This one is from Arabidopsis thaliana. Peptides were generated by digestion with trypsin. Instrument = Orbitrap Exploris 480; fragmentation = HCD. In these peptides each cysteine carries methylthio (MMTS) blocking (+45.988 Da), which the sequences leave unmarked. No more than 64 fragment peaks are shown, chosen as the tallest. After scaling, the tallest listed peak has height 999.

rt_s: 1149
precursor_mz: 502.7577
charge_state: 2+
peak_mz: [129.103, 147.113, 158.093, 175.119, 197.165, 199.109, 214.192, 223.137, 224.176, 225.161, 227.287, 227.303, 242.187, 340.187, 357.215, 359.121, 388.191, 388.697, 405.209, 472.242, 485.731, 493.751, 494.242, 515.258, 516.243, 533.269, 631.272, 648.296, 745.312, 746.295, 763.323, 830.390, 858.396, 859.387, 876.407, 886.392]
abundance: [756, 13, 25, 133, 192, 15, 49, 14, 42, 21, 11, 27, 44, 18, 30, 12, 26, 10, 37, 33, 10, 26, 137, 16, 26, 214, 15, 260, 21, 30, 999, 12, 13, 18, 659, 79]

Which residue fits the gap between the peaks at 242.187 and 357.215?
The gap comes to 115.028. The residue that fits is aspartate (D), residue mass 115.027.

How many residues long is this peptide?
8 residues in total.

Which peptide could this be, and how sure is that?
1. KIDDQTER (probable, 90%)

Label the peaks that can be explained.
158.09 [y1-NH3], 175.12 [y1], 214.19 [a2], 224.18 [b2-H2O], 225.16 [b2-NH3], 242.19 [b2], 340.19 [b3-NH3], 357.22 [b3], 359.12 [internal DDQ], 405.21 [y3], 472.24 [b4], 493.75 [precursor-H2O^2+], 494.24 [precursor-NH3^2+], 515.26 [y4-H2O], 516.24 [y4-NH3], 533.27 [y4], 631.27 [y5-NH3], 648.30 [y5], 745.31 [y6-H2O], 746.30 [y6-NH3], 763.32 [y6], 830.39 [b7], 858.40 [y7-H2O], 859.39 [y7-NH3], 876.41 [y7]

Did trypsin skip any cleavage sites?
1: after K1.

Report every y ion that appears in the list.
y1, y3, y4, y5, y6 and y7.